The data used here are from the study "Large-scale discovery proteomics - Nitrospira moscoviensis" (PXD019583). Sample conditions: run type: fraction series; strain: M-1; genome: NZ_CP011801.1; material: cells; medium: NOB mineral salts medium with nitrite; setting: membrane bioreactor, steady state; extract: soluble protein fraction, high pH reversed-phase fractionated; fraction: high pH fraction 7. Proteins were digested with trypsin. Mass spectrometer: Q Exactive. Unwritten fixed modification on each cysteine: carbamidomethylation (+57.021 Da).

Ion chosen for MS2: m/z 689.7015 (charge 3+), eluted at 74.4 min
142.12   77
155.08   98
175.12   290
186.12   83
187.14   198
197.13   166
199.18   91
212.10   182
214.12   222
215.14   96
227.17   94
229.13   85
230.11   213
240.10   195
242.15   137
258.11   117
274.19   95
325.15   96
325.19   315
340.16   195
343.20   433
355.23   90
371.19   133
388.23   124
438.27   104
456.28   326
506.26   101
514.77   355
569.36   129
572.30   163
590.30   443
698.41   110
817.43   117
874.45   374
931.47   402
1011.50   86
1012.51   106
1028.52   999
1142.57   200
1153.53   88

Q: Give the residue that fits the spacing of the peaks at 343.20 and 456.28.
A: The gap amounts to 113.08; the matching residue is leucine or isoleucine (L/I) at residue mass 113.08.

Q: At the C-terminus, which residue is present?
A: R, arginine.

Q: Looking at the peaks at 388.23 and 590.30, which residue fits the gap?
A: A difference of 202.07 is observed; it matches tryptophan (W) with oxidation, residue mass 202.07.

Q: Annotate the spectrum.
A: 175.12 is y1+ +R, 274.19 is y2+ +V, 388.23 is y3+ +N, 590.30 is y4+ +W(+15.99), 817.43 is y6+ +QV, 874.45 is y7+ +G, 931.47 is y8+ +G, 1028.52 is y9+ +P, 514.77 is y9++, 1142.57 is y10+ +N, 215.14 is b2+ +IT, 343.20 is b3+ +Q, 456.28 is b4+ +L, 569.36 is b5+ +I, 698.41 is b6+ +E, 572.30 is y4-H2O+, 1011.50 is y9-NH3+, 506.26 is y9-NH3++, 197.13 is b2-H2O+, 325.19 is b3-H2O+, 438.27 is b4-H2O+, 187.14 is a2+, 155.08 is PG internal, 186.12 is VN-CO internal, 199.18 is LI-CO internal, 212.10 is NP internal, 214.12 is VN internal, 227.17 is LI internal, 230.11 is TQ internal, 240.10 is EQ-H2O internal, 242.15 is QL internal, 258.11 is EQ internal, 340.16 is PGGQ internal, 371.19 is IEQ internal, 1012.51 is y9-NH3+ 13C

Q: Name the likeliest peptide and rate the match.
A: ITQLIEQVNPGGQVW(+15.99)NVR, probability 0.90

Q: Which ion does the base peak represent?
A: m/z 1028.52: y9+, the last 9 residues (PGGQVWNVR), charge 1+.